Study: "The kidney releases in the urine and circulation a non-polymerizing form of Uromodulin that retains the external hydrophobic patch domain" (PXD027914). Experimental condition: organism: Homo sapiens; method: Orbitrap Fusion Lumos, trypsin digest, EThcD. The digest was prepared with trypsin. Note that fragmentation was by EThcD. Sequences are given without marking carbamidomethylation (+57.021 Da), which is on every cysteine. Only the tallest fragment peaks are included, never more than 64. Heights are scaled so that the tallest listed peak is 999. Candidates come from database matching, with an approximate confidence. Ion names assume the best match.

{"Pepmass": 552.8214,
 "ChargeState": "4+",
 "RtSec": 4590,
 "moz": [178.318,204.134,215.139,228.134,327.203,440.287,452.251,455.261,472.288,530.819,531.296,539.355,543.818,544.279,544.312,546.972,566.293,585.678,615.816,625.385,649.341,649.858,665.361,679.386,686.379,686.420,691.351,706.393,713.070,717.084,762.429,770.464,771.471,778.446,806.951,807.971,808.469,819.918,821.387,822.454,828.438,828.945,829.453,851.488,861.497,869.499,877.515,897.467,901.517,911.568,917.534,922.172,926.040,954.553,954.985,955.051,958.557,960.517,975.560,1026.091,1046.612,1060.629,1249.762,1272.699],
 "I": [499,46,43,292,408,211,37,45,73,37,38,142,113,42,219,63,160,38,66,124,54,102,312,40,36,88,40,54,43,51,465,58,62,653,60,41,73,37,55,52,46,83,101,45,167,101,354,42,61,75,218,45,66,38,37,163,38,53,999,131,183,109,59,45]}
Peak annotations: y12(2+) 706.393, y15(2+) +TIK 877.515, z8 960.517, z11(2+) +QPL 649.858, z13(2+) +KP 762.429, z15(2+) +TI 869.499, z16(2+) +I 926.040, z17(2+) +G 954.553, z18(3+) +Q 679.386, b5 455.261, c5 472.288, c7 +TI 686.420, c9 +KP 911.568, c12 +QPL 1249.762, c12(2+) 625.385, c15(2+) +DLH 807.971, c16(2+) +S 851.488, c19(2+) +VIH 1026.091, c15(2+) 13C 808.469
Candidate peptides:
* VGQGITIKPQPLDLHSVIHR | 0.99
Mods: none
Formula: C99H166N30O27
Theoretical neutral mass: 2207.2539 Da
Precursor mass error: +1.2 ppm
Explained intensity: 24%
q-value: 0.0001
Neutral mass: 2207.256 Da
Another precursor seems to contribute: LNVLVNTFGK (2+, m/z 552.82): y2 204.134, b2 228.134, b3 327.203, b4 440.287, y4 452.251, b5 539.355, y5 566.293, y6 665.361, y7 778.446, b8 901.517